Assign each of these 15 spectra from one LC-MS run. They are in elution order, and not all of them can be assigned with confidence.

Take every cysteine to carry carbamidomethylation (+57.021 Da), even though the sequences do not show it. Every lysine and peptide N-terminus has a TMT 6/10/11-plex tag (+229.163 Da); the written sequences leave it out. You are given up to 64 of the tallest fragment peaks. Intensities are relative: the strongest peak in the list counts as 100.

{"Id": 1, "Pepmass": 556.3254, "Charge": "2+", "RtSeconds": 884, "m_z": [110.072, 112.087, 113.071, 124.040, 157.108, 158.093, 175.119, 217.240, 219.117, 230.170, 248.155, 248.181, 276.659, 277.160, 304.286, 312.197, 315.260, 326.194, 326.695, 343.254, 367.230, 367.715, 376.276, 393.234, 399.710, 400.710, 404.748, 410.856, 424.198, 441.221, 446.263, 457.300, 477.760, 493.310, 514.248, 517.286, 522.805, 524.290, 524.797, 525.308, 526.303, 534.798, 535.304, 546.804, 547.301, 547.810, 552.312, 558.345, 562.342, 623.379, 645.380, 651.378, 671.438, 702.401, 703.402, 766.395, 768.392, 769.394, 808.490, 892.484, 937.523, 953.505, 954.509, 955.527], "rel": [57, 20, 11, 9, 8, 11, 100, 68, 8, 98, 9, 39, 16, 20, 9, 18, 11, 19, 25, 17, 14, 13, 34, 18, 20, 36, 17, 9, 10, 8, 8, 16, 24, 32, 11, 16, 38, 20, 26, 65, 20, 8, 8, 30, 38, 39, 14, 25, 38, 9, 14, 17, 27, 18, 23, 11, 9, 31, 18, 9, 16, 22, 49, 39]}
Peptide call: ISQIHER
Probability correct: 90%
Next best: none in contention
Modified residues: only the fixed ones
Precursor error: +1.3 ppm
Protein's organism: Rattus norvegicus
Interpreted peaks:
110.072: imm H
112.087: imm R-NH3
157.108: y1-H2O
158.093: y1-NH3
175.119: y1
230.170: whole tag
315.260: a1
343.254: b1
404.748: b5²⁺
424.198: y3-NH3
441.221: y3
547.810: prec-NH3²⁺
558.345: b3
769.394: y6
808.490: b5
937.523: b6

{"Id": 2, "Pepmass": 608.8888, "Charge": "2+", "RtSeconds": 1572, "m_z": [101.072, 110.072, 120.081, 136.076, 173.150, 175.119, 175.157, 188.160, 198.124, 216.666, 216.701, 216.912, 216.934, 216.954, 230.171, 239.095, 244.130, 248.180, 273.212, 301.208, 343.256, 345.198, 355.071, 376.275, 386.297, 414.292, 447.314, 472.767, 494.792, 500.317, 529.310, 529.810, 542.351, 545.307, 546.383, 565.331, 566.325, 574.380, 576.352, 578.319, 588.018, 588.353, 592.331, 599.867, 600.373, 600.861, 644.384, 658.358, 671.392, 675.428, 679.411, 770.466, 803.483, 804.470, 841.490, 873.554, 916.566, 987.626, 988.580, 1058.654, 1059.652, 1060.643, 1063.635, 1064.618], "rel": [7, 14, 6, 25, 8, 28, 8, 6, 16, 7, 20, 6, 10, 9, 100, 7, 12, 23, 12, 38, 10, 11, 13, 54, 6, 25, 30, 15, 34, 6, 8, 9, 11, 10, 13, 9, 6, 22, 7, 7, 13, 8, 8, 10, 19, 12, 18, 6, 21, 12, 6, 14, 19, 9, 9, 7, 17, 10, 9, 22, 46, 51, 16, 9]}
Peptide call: AIQEVAK
Probability correct: 99%
Next best: none in contention
Modified residues: only the fixed ones
Precursor error: +3.1 ppm
Protein's organism: Rattus norvegicus
Interpreted peaks:
101.072: imm Q
230.171: whole tag
273.212: a1
301.208: b1
376.275: y1
386.297: a2
414.292: b2
447.314: y2
542.351: b3
546.383: y3
600.373: prec-NH3²⁺
671.392: b4
675.428: y4
770.466: b5
803.483: y5
841.490: b6
916.566: y6

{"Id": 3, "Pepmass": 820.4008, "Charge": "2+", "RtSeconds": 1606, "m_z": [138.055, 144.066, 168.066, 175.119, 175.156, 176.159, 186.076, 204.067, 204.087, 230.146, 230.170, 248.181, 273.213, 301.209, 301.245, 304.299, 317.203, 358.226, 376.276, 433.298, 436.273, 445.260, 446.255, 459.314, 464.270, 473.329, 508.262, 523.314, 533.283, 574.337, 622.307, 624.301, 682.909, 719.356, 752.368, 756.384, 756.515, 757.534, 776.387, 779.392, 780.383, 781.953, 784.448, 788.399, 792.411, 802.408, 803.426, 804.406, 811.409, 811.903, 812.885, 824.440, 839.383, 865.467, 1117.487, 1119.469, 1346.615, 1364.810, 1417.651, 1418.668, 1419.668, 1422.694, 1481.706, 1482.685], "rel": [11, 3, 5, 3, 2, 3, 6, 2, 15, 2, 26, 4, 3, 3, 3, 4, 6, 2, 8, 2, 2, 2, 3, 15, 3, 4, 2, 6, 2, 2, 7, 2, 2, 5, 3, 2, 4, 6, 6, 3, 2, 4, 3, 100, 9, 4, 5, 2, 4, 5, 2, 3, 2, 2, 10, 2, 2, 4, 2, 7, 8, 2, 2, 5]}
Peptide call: SFCQSYDM[+15.9949]K
Probability correct: 90%
Next best: none in contention
Modified residues: oxidation on M8
Precursor error: +5.1 ppm
Interpreted peaks:
230.170: whole tag
317.203: b1
376.276: y1
436.273: a2
446.255: b2-H2O
459.314: y2-CH4SO
464.270: b2
523.314: y2
624.301: b3
752.368: b4
788.399: prec-CH4SO²⁺
824.440: y5-CH4SO
839.383: b5
1117.487: b7

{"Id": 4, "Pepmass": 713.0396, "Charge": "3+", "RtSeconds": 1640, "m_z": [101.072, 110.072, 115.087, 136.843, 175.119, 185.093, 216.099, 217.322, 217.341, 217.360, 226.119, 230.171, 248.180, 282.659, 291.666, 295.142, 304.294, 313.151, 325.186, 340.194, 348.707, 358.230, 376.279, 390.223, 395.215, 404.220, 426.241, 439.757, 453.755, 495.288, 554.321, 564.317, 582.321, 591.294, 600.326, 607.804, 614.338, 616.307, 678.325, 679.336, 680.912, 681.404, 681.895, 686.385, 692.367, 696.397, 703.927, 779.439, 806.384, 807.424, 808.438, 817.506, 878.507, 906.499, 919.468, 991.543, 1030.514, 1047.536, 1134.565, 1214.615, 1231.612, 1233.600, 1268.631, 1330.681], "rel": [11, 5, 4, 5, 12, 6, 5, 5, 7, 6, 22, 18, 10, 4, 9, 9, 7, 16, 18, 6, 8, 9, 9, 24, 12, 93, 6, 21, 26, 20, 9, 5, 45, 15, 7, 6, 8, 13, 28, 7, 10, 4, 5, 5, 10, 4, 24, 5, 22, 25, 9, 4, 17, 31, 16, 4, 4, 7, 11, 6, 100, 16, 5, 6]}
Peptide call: GAHSPQVPSQLQSPMTSR
Probability correct: 99%
Next best: none in contention
Modified residues: only the fixed ones
Precursor error: +1.0 ppm
Interpreted peaks:
101.072: imm Q
110.072: imm H
175.119: y1
185.093: internal-SP
216.099: internal-SQ
226.119: internal-PQ
230.171: whole tag
282.659: b4-H2O²⁺
291.666: b4²⁺
295.142: internal-SPQ-H2O
313.151: internal-SPQ
325.186: internal-PQV
340.194: b5²⁺
358.230: b2
395.215: b6-H2O²⁺
404.220: b6²⁺
453.755: b7²⁺
495.288: b3
564.317: b4-H2O
582.321: b4
591.294: y5
607.804: y11-NH3²⁺
616.307: y11²⁺
678.325: y6
779.439: a6
806.384: y7
807.424: b6
878.507: a7
906.499: b7
919.468: y8
1047.536: y9
1134.565: y10
1231.612: y11
1330.681: y12

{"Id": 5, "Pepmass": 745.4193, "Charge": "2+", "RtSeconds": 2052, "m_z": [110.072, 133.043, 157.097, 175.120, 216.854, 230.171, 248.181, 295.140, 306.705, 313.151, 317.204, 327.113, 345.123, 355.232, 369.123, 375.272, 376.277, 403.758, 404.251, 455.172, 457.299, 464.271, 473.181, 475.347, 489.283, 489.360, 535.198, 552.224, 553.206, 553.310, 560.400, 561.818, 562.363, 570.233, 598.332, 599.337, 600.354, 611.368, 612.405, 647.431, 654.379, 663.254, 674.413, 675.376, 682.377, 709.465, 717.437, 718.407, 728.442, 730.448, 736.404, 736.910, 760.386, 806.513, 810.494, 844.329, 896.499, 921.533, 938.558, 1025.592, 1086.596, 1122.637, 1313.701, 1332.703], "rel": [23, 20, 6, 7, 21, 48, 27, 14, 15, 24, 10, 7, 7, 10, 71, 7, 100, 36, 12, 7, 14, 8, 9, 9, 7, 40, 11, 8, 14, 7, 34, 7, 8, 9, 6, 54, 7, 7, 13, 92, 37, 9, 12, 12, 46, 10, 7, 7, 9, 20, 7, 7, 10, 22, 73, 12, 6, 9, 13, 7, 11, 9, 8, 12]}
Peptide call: SSPVCPAWK
Probability correct: 90%
Next best: none in contention
Modified residues: only the fixed ones
Precursor error: +5.1 ppm
Interpreted peaks:
133.043: imm C(cam)
230.171: whole tag
317.204: b1
376.277: y1
562.363: y2
600.354: b4
730.448: y4
736.404: prec-H2O²⁺
736.910: prec-NH3²⁺
760.386: b5
1086.596: y7

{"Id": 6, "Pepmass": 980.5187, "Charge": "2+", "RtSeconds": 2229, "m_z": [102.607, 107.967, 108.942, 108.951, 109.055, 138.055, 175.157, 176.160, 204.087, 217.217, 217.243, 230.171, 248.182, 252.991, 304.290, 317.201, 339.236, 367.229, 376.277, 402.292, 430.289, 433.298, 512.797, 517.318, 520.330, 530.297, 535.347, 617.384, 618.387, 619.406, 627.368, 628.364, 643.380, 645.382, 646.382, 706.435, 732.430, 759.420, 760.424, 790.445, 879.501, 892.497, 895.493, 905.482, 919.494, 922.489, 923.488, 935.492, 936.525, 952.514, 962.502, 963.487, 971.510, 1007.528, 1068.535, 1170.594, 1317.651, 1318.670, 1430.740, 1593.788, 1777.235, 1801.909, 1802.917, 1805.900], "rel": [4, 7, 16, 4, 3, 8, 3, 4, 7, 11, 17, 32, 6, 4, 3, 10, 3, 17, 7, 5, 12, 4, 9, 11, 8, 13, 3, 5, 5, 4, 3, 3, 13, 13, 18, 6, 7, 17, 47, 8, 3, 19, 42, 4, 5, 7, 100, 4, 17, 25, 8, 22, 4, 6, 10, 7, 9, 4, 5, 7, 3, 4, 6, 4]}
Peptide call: HYLFYDGESVSGK
Probability correct: 99%
Next best: none in contention
Modified residues: only the fixed ones
Precursor error: +4.3 ppm
Protein's organism: Rattus norvegicus
Interpreted peaks:
230.171: whole tag
339.236: a1
367.229: b1
376.277: y1
433.298: y2
520.330: y3
530.297: b2
619.406: y4
643.380: b3
706.435: y5
790.445: b4
892.497: y7
935.492: b5-H2O
971.510: prec-H2O²⁺
1007.528: y8
1068.535: b6
1170.594: y9
1317.651: y10
1430.740: y11
1593.788: y12

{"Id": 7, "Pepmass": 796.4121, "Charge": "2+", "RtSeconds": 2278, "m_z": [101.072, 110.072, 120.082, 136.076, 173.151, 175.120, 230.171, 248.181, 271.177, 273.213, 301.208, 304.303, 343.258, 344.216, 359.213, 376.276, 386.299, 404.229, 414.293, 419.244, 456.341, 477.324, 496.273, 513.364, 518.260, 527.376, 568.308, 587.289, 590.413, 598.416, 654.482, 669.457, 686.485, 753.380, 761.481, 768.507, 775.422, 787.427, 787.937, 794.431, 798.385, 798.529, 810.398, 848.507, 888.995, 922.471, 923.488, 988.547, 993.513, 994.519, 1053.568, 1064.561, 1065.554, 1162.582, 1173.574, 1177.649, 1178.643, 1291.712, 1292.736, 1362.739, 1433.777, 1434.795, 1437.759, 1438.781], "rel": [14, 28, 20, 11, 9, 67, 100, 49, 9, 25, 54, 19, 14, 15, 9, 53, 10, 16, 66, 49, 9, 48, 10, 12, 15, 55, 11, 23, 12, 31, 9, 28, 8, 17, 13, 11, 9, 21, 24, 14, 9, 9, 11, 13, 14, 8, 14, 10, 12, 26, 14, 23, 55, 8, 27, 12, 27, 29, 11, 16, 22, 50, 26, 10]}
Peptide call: NSHTEFLDIMR
Probability correct: 95%
Next best: none in contention
Modified residues: only the fixed ones
Precursor error: +4.4 ppm
Protein's organism: Rattus norvegicus
Interpreted peaks:
110.072: imm H
120.082: imm F
175.120: y1
230.171: whole tag
344.216: b1
419.244: y3
568.308: b3
587.289: b8²⁺
794.431: y6
798.385: b5
1173.574: b8
Another precursor seems to contribute: ALIAAQYSGAQIR (2+), giving b2 414.293, b3 527.376, b4 598.416, y8 922.471, y9 993.513

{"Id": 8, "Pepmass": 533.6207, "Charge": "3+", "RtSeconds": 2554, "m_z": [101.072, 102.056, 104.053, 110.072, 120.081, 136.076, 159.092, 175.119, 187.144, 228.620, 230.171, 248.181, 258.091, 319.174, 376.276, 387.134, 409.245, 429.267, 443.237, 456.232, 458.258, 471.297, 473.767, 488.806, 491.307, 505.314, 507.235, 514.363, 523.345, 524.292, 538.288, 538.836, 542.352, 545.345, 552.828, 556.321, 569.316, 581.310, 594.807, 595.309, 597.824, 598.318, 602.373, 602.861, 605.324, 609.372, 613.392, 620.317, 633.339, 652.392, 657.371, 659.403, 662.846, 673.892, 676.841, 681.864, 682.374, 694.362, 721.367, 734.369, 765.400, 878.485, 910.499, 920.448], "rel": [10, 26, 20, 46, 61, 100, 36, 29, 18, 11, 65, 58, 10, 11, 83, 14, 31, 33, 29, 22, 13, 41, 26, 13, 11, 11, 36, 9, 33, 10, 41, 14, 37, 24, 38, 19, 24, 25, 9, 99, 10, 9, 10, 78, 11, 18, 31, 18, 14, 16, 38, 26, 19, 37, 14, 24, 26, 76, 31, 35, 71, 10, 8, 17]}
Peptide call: FTTDAITLAM[+15.9949]NR
Probability correct: 99%
Next best: none in contention
Modified residues: oxidation on M10
Precursor error: +4.1 ppm
Protein's organism: Rattus norvegicus
Interpreted peaks:
104.053: imm M
120.081: imm F
175.119: y1
230.171: whole tag
443.237: y4-CH4SO
507.235: y4
556.321: y5-CH4SO
620.317: y5
657.371: y6-CH4SO
694.362: b4
721.367: y6
765.400: b5
878.485: b6

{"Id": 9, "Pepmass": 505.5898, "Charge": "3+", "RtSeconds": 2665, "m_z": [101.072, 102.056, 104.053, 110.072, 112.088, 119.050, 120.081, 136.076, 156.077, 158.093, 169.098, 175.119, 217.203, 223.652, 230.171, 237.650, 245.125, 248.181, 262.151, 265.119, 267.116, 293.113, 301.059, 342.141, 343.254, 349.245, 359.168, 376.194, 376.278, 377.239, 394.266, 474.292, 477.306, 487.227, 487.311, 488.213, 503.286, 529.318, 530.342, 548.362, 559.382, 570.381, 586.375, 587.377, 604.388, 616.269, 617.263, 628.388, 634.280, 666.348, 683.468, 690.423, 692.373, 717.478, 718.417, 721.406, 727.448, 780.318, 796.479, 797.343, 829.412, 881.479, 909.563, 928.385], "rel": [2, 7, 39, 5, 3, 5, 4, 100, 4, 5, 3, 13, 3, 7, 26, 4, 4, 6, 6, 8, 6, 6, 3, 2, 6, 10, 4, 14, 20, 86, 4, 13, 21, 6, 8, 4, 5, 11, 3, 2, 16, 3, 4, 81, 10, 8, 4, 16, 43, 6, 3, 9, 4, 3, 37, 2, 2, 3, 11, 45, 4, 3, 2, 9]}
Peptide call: FPLMYEENSR
Probability correct: 99%
Next best: none in contention
Modified residues: only the fixed ones
Precursor error: +2.5 ppm
Interpreted peaks:
102.056: imm E
104.053: imm M
112.088: imm R-NH3
120.081: imm F
136.076: imm Y
158.093: y1-NH3
175.119: y1
230.171: whole tag
245.125: y2-NH3
262.151: y2
265.119: internal-YE-CO
293.113: internal-YE
349.245: a1
359.168: y3-NH3
376.194: y3
377.239: b1
474.292: b2
487.227: y4-H2O
488.213: y4-NH3
559.382: a3
587.377: b3
616.269: y5-H2O
634.280: y5
690.423: a4
718.417: b4
780.318: y6-NH3
797.343: y6
881.479: b5
928.385: y7

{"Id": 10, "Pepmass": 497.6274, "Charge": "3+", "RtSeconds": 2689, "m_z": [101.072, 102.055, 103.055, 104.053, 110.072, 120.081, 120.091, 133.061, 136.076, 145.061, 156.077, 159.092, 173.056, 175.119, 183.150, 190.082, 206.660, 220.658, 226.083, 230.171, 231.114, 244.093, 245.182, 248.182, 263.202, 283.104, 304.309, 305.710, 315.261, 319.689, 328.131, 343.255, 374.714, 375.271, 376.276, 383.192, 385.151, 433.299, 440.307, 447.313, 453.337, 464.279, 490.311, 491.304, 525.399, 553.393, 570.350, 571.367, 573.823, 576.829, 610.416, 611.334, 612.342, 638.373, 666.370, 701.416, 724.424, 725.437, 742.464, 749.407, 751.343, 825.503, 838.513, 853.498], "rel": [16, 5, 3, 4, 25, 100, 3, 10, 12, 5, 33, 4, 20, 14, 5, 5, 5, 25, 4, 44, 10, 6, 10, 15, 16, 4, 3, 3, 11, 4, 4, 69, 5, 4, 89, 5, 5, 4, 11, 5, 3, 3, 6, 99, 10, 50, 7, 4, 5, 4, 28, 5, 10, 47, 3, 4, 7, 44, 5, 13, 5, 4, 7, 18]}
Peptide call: LPIGDQFDK
Probability correct: 99%
Next best: none in contention
Modified residues: only the fixed ones
Precursor error: +3.8 ppm
Interpreted peaks:
101.072: imm Q
120.081: imm F
145.061: internal-GD-CO
173.056: internal-GD
230.171: whole tag
244.093: internal-DQ
315.261: a1
319.689: y3²⁺
343.255: b1
374.714: y4-H2O²⁺
376.276: y1
383.192: internal-PIGD
440.307: b2
491.304: y2
525.399: a3
553.393: b3
610.416: b4
638.373: y3
725.437: b5
749.407: y4-NH3
825.503: a6
853.498: b6

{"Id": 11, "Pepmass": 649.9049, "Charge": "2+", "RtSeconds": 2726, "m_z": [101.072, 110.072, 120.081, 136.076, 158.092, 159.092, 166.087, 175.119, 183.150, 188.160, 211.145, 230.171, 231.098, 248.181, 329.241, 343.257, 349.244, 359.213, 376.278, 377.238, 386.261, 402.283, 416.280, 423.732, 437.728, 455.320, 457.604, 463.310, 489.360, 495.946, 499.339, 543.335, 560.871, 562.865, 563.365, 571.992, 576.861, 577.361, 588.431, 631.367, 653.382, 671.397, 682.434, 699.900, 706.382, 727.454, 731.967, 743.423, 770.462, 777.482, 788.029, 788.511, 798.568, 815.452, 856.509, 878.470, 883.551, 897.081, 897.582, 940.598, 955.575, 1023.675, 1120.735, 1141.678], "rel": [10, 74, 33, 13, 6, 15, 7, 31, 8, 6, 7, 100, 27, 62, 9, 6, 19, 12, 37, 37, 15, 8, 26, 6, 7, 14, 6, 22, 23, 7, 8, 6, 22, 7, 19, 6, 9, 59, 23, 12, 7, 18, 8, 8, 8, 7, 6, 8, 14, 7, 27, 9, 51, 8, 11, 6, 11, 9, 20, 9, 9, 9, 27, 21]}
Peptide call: ELAQVLLQR
Probability correct: 90%
Next best: none in contention
Modified residues: only the fixed ones
Precursor error: +2.4 ppm
Protein's organism: Rattus norvegicus
Interpreted peaks:
101.072: imm Q
158.092: y1-NH3
175.119: y1
230.171: whole tag
359.213: b1
543.335: b3
653.382: b4-H2O
671.397: b4
770.462: b5
883.551: b6
940.598: y8

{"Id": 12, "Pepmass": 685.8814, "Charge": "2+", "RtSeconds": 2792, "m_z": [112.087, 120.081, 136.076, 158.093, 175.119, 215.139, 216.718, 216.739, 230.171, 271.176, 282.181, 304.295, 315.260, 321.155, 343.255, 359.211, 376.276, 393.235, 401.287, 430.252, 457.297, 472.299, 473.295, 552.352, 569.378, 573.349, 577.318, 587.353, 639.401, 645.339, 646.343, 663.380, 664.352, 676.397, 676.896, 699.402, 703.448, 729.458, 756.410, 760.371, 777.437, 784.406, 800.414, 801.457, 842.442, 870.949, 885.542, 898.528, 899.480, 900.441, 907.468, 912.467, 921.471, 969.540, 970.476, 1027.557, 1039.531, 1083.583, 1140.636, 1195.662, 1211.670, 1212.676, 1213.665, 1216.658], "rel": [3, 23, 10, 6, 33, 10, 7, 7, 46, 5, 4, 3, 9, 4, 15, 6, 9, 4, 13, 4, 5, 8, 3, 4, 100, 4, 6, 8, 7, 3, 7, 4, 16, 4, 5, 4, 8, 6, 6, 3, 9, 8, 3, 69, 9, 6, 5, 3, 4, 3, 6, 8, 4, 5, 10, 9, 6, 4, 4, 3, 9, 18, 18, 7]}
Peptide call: YYIDADLLR
Probability correct: 90%
Next best: none in contention
Modified residues: only the fixed ones
Precursor error: +2.8 ppm
Protein's organism: Rattus norvegicus
Interpreted peaks:
112.087: imm R-NH3
136.076: imm Y
158.093: y1-NH3
175.119: y1
230.171: whole tag
271.176: y2-NH3
393.235: b1
401.287: y3
587.353: y5
756.410: a4
784.406: b4
970.476: b6

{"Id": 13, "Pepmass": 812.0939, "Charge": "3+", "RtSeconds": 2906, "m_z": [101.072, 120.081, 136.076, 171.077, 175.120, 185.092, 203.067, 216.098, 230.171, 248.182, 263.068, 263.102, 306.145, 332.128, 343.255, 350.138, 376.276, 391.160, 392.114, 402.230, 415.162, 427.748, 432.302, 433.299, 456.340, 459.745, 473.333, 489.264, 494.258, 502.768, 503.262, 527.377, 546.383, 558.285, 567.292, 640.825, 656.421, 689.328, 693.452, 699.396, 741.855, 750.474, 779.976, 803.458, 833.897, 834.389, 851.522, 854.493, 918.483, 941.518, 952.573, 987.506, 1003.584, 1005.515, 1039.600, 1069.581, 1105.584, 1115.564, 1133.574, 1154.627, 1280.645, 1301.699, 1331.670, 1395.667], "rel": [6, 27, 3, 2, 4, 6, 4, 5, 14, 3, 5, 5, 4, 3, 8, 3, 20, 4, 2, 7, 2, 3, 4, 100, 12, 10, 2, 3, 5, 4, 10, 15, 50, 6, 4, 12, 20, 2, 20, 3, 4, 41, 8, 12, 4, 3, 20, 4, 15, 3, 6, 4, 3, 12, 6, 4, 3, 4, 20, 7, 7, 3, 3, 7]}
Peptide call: LLAEM[+15.9949]DSQFDSTTGFLGK
Probability correct: 99%
Next best: none in contention
Modified residues: oxidation on M5
Precursor error: +3.9 ppm
Protein's organism: Rattus norvegicus
Interpreted peaks:
101.072: imm Q
120.081: imm F
203.067: internal-DS
216.098: internal-SQ
230.171: whole tag
263.068: internal-M[+15.9949]D
263.102: internal-FD
306.145: internal-TGF
332.128: internal-FDS-H2O
343.255: b1
350.138: internal-FDS
376.276: y1
391.160: internal-QFD
392.114: internal-EM[+15.9949]D
433.299: y2
456.340: b2
527.377: b3
546.383: y3
656.421: b4
693.452: y4
750.474: y5
803.458: b5
851.522: y6
918.483: b6
941.518: b7-CH4SO
952.573: y7
987.506: b7-H2O
1005.515: b7
1039.600: y8
1069.581: b8-CH4SO
1105.584: a8
1115.564: b8-H2O
1133.574: b8
1154.627: y9
1280.645: b9
1301.699: y10
1331.670: b10-CH4SO
1395.667: b10

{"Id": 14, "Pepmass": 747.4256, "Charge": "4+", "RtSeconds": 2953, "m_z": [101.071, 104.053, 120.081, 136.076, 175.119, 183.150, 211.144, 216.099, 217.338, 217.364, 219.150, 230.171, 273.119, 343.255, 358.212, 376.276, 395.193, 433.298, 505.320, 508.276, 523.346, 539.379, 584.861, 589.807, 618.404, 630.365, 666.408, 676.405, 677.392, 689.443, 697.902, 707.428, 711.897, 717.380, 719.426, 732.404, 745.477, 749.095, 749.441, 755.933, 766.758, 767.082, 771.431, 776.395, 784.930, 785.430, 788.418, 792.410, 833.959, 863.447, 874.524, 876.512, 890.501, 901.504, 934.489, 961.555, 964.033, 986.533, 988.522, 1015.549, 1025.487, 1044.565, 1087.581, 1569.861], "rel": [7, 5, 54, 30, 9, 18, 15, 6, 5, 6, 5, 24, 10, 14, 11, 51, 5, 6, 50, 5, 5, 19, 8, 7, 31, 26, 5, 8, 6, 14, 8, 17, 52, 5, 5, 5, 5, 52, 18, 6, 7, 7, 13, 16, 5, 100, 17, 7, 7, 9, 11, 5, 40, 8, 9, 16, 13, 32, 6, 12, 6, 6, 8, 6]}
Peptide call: KLGVENCYFPIFVSQGALEK
Probability correct: 99%
Next best: none in contention
Modified residues: only the fixed ones
Precursor error: +4.2 ppm
Interpreted peaks:
101.071: imm Q
120.081: imm F
136.076: imm Y
183.150: internal-PI-CO
211.144: internal-PI
216.099: internal-SQ
230.171: whole tag
273.119: internal-SQG
358.212: internal-FPI
376.276: y1
505.320: y2
618.404: y3
630.365: b7²⁺
689.443: y4
711.897: b8²⁺
785.430: b9²⁺
833.959: b10²⁺
874.524: y6
890.501: b11²⁺
961.555: y7
964.033: b12²⁺
1569.861: b9

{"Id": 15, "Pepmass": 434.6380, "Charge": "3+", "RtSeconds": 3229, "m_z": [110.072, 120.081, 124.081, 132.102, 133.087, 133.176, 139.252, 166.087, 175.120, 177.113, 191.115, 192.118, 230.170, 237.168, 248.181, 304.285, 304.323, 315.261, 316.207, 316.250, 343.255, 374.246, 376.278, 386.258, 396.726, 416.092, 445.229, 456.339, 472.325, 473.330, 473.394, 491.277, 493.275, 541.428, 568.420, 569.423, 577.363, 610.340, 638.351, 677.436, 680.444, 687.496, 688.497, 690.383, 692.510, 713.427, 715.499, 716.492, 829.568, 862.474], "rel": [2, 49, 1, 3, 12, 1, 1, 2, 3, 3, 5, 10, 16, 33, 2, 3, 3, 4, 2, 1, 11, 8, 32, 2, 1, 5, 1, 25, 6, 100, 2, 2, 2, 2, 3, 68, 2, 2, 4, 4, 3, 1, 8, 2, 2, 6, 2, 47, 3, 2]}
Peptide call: IFLLLPK
Probability correct: 25%
Next best: IFLILPK (prob. 25%); LFILLPK (prob. 25%)
These differ only by I and L, which have the same mass.
Interpreted peaks (first sequence):
120.081: imm F
230.170: whole tag
237.168: y2²⁺
315.261: a1
343.255: b1
374.246: internal-FLL
376.278: y1
473.330: y2
688.497: a4
716.492: b4

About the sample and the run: Sample species: Rattus norvegicus. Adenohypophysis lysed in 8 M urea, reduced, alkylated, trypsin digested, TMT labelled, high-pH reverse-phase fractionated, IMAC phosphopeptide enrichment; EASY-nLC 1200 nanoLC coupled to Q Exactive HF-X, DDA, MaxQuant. Sample details: material: adenohypophysis; multiplexed conditions: negative control and GnRH (gonadorelin) treated. Peptides were produced with trypsin as the protease. Spectra were acquired by HCD fragmentation.